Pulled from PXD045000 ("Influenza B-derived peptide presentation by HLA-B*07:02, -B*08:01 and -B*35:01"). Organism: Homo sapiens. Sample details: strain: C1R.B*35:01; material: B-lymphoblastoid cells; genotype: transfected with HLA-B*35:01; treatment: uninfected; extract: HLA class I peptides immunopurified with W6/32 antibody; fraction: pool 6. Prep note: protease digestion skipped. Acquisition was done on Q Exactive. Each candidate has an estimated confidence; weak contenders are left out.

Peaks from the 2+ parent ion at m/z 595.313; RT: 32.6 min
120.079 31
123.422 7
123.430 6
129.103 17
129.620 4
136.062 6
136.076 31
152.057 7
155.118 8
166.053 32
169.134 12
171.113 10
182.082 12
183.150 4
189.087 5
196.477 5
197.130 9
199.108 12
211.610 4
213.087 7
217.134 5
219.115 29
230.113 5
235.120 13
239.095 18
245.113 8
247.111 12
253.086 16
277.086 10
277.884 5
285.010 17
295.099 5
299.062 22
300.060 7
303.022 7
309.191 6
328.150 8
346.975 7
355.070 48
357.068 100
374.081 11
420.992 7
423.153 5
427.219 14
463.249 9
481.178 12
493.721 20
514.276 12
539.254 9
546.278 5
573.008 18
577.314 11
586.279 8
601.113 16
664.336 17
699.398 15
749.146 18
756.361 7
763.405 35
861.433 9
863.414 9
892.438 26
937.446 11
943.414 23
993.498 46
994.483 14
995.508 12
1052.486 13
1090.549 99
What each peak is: 1090.55: y9, 993.50: y8, 763.41: y6, 166.05: y1, 892.44: y7, 664.34: y5, 427.22: b4, 169.13: a2, 277.09: y2-H2O, 197.13: b2, 328.15: int. PTE, 423.15: y3, 295.10: y2
Candidate sequences:
  VPTEVKIQEM[Oxidation] (confidence 0.99)
PTMs: oxidation on M10
Elemental formula: C51H88N12O18S
Calculated monoisotopic mass: 1188.6060 Da
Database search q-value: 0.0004
Taxon: Homo sapiens
Stretches of unproven order: K6-I7